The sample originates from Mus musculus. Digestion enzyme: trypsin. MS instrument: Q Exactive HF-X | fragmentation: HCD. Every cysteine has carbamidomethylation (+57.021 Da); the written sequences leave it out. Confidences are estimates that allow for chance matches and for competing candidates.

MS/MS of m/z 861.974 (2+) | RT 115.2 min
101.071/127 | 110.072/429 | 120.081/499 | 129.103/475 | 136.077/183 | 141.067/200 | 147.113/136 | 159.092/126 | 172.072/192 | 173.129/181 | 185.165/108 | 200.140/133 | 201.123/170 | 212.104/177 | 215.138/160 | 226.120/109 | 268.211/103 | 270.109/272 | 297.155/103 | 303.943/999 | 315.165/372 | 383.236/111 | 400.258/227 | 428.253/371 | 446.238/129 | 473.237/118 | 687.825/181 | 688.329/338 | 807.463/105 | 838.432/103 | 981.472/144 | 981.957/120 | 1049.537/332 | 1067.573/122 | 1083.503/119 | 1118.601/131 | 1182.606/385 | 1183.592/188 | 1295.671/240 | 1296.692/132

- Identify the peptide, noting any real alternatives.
  1) ISNLIDIM(+15.99)ITDAFLK (confident, 99%)

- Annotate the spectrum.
  120.081 is imm(F); 129.103 is y1-H2O; 147.113 is y1; 173.129 is a2; 201.123 is b2; 297.155 is b3-H2O; 315.165 is b3; 400.258 is a4; 428.253 is b4; 807.463 is y7; 1067.573 is y9; 1118.601 is y10-CH4SO; 1182.606 is y10; 1295.671 is y11

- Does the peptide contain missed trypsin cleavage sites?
  Zero.

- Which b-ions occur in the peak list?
  b2, b3 and b4.

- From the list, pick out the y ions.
  y1, y7, y9, y10 and y11.

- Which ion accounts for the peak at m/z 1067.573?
  m/z 1067.573 is identified as y9, representing the last 9 residues (IMITDAFLK), charge 1+.